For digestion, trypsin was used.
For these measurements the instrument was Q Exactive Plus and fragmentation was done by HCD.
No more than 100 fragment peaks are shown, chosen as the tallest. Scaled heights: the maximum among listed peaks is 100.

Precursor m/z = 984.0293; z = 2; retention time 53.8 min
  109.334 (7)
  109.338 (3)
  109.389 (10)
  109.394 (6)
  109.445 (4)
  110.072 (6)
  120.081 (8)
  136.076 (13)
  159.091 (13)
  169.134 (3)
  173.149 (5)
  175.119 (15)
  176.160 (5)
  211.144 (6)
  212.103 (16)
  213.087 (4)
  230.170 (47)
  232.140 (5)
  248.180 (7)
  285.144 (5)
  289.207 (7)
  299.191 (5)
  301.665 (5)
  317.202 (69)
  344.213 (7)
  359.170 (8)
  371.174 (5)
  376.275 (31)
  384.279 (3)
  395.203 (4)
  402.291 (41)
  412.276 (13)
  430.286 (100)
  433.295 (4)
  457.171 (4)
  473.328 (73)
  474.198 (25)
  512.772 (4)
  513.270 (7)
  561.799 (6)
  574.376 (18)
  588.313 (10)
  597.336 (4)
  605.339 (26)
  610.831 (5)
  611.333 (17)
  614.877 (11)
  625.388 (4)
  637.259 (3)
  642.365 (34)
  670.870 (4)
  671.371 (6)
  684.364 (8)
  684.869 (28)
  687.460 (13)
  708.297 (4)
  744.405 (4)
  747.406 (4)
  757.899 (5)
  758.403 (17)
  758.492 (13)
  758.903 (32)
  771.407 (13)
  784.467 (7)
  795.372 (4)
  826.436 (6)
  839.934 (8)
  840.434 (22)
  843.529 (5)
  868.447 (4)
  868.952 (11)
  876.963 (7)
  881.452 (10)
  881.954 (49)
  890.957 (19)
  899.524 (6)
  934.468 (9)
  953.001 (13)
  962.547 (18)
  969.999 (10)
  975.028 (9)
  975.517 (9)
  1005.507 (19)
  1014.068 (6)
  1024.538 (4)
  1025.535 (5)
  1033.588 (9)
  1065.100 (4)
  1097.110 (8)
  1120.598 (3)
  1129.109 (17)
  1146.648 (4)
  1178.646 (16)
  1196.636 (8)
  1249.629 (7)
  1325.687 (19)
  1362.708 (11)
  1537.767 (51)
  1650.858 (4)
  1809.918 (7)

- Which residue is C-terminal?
  Arginine, written R.

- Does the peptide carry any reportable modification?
  Yes. Modification entry: a TMT 6/10/11-plex tag on the N-terminus.

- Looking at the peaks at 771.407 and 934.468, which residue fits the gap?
  The peaks are 163.061 apart, matching tyrosine (Y) with residue mass 163.063.

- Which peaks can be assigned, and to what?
  - imm F, 120.081
- imm Y, 136.076
- y1, 175.119
- internal IP, 211.144
- internal PD, 213.087
- whole tag, 230.170
- y2, 232.140
- a1, 289.207
- b1, 317.202
- y3, 395.203
- a2, 402.291
- b2-H2O, 412.276
- b2, 430.286
- y5-NH3, 588.313
- y5, 605.339
- b4, 642.365
- b5, 771.407
- b6, 934.468
- y8, 962.547
- precursor-H2O(2+), 975.028
- precursor-NH3(2+), 975.517
- b7, 1005.507
- y9, 1033.588
- y10, 1196.636
- b9, 1249.629
- y11, 1325.687
- b10, 1362.708
- y13, 1537.767
- y14, 1650.858

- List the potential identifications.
  * [+229.1629]-SIPDEYAPFIPLYGR [almost certain, 99%]

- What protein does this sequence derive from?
  Peptidase M16 (E8L03_09480, A0ABX6NEW2), residues 568 to 582 (not unique: other genes encoding it, 1).

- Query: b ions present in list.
  b1, b2, b4, b5, b6, b7, b9 and b10.

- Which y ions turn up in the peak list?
  y1, y2, y3, y5, y8, y9, y10, y11, y13 and y14.